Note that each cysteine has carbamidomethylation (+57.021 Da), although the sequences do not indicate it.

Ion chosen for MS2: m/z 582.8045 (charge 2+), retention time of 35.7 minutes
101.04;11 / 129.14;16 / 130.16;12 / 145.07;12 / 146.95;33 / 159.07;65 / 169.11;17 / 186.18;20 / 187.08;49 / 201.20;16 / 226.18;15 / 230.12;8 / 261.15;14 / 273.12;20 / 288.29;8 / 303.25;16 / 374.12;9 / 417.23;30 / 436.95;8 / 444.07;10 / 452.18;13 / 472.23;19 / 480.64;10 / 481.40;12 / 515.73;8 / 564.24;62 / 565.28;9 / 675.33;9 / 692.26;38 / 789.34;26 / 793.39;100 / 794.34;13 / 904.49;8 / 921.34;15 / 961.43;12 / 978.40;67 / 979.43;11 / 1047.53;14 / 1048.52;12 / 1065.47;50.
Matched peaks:
- 146.95: y1 +K
- 303.25: y3 +GV
- 417.23: y4 +N
- 564.24: y5 +F
- 692.26: y6 +Q
- 793.39: y7 +T
- 921.34: y8 +Q
- 978.40: y9 +G
- 1065.47: y10 +S
- 187.08: b2 +VS
- 675.33: y6-NH3
- 452.18: y8-H2O++
- 961.43: y9-NH3
- 1047.53: y10-H2O
- 169.11: b2-H2O
- 226.18: b3-H2O
- 159.07: a2
- 565.28: y5 isotope
- 794.34: y7 isotope
- 979.43: y9 isotope
Candidate: VSGQTQFNGVK
ID confidence: 0.99
Modified residues: none
Calculated mass: 1163.5935 Da
Error: +0.8 ppm
Matched intensity: 71%
Bond coverage: 9 of 10
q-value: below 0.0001
Order not shown by the fragments: G9-V10

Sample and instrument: Sample from Salmonella phage SPN3US. Conditions of this sample: material: cells; medium: M9CA medium with glucose. Cleavage enzyme: trypsin. These spectra were measured on Orbitrap Fusion Lumos. Fragment m/z values are accurate only to about 0.5.